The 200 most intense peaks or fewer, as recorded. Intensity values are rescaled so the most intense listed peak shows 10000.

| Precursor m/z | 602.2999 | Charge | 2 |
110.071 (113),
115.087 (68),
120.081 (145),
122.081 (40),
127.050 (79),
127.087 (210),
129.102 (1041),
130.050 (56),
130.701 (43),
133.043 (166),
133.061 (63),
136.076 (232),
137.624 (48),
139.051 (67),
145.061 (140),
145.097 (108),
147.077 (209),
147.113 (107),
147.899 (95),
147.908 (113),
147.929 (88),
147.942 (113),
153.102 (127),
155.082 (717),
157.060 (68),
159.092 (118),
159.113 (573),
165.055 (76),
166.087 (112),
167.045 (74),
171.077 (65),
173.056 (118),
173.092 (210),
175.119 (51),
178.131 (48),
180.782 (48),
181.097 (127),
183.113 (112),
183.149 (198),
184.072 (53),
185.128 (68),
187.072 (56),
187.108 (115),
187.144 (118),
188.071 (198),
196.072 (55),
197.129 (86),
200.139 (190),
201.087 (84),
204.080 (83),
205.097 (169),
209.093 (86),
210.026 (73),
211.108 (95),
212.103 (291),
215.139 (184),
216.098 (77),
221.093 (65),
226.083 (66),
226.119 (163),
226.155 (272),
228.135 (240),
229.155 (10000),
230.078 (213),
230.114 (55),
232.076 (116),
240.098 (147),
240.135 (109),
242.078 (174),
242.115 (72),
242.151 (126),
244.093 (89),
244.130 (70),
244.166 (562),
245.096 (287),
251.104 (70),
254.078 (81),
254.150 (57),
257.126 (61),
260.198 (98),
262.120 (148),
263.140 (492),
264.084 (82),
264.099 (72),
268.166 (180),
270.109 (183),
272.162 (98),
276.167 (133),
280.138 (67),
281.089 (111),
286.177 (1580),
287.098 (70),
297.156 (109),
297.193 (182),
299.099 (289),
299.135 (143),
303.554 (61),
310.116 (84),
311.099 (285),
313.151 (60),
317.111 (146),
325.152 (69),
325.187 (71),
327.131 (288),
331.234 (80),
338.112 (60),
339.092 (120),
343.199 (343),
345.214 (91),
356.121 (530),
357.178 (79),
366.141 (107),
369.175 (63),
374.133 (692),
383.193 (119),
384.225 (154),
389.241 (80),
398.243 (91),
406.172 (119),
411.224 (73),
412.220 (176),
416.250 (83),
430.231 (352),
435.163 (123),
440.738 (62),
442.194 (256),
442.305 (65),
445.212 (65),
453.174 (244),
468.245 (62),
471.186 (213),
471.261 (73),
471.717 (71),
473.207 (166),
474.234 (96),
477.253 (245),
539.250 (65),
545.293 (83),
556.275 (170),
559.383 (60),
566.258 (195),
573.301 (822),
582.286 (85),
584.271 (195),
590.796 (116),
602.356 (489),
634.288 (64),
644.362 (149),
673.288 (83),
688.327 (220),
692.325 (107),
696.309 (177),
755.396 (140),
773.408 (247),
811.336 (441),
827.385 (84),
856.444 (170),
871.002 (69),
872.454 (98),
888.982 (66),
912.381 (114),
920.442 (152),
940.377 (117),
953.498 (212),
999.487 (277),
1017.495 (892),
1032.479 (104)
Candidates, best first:
1. SVPM[+15.9949]EVEATPK (prob. 90%)
PTMs: oxidation on M4; Precursor mass error: -0.0 ppm; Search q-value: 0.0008; Organism: Caenorhabditis elegans; Measured neutral mass: 1202.585 Da; Specificity: one end was not made by the enzyme; Order not shown by the fragments: S1-V2
Labelled peaks: 129.102 -> y1-18 | 1017.495 -> y9 | 159.113 -> a2 | 244.166 -> y2 | 999.487 -> y9-18 | 226.155 -> y2-18 | 773.408 -> y7 | 953.498 -> y9-64 | 856.444 -> y8-64 | 920.442 -> y8 | 644.362 -> y6 | 755.396 -> y7-18 | 187.108 -> b2 | 147.113 -> y1 | 398.243 -> y4-18 | 345.214 -> y3 | 416.250 -> y4 | 545.293 -> y5

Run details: Sample species: Caenorhabditis elegans. Experimental condition: strain: syp-4::ha(ie29); gfp::cosa-1(meIs8); genotype: HA-tagged SYP-4, GFP-tagged COSA-1; material: meiotic nuclei from germline; time: young adult (48 hours after L1); medium: peptone-enriched nematode growth medium with E. coli OP50; treatment: bait: anti-HA antibody (SYP-4::HA); extract: anti-HA immunoprecipitation, in-gel digestion. The digestion used chymotrypsin.